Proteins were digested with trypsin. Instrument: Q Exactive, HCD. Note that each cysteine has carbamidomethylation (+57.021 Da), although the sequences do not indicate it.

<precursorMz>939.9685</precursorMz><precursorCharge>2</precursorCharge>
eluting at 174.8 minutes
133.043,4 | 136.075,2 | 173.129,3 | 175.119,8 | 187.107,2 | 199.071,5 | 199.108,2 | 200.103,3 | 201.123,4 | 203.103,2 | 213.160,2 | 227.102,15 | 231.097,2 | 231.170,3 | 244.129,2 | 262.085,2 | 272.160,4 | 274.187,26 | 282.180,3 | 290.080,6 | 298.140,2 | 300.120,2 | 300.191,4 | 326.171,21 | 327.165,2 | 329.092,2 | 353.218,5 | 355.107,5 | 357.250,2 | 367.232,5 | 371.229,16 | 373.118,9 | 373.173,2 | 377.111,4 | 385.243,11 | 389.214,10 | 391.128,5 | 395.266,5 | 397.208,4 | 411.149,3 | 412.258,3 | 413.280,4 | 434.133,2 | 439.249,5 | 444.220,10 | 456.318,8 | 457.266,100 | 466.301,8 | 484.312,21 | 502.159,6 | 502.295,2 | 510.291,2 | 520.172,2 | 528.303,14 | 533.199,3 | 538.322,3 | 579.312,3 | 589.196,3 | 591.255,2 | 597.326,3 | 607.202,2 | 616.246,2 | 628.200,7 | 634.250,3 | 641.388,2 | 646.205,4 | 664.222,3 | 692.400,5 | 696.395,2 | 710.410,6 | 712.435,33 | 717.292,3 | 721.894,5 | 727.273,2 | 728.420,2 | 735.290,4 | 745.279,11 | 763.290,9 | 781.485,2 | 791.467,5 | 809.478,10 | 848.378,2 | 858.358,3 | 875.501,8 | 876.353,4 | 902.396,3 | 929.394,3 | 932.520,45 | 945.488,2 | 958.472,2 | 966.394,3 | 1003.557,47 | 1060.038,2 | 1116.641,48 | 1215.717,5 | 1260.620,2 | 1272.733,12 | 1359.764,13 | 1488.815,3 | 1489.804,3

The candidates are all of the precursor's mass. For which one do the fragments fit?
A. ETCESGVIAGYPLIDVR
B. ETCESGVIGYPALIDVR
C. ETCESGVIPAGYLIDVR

(A)
The b and y ions that match come to 19 for A, 16 for B and 16 for C.

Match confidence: almost certain
Fragment matches: y1 175.119; y2 274.187; y3 389.214; y4 502.295; y6 712.435; y7 875.501; y8 932.520; y9 1003.557; y10 1116.641; y11 1215.717; y12 1272.733; y13 1359.764; y14 1488.815; b2 231.097; b3 391.128; b4 520.172; b5 607.202; b6 664.222; b7 763.290; b3-H2O 373.118; b4-H2O 502.159; b5-H2O 589.196; b7-H2O 745.279; b8-H2O 858.358; a2 203.103; int(VI) 213.160; int(SGV) 244.129; int(TC) 262.085; int(CE) 290.080; int(ESGV) 373.173; int(CES) 377.111; int(CESG) 434.133; int(PLIDV) 538.322; C(cam) immonium 133.043; Y immonium 136.075